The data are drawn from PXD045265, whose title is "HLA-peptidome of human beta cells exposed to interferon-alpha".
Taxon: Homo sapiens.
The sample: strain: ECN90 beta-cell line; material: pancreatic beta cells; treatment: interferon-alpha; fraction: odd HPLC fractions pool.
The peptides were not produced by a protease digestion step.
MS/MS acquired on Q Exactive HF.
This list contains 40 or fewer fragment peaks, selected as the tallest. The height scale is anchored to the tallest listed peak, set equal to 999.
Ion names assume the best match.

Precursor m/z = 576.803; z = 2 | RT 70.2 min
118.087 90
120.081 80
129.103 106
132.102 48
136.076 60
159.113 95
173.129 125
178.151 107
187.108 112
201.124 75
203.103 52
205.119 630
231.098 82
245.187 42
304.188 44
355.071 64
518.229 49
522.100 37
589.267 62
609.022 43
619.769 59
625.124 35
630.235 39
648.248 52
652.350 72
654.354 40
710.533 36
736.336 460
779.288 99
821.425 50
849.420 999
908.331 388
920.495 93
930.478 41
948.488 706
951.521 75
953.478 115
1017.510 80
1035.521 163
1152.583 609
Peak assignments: y1+ = 118.087, y2+ = 205.119, y3+ = 304.188, b4+ = 518.229, b5+ = 589.267, b6+ = 736.336, b7+ = 849.420, b8+ = 948.488, b9+ = 1035.521, y2-H2O+ = 187.108, b8-H2O+ = 930.478, b9-H2O+ = 1017.510, a7+ = 821.425, a8+ = 920.495, immonium F = 120.081
Ranked matches: {"KEMEAFLVSV": "99%"}
Modified residues: none | Molecular formula: C52H85N11O16S | Bond coverage: 6 of 9 | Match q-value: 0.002 | Protein: EPM2A-interacting protein 1 (EPM2AIP1, Q7L775) | Protein positions: 356-365 | Taxon: Homo sapiens | Order not fixed by the main ion series: K1-E4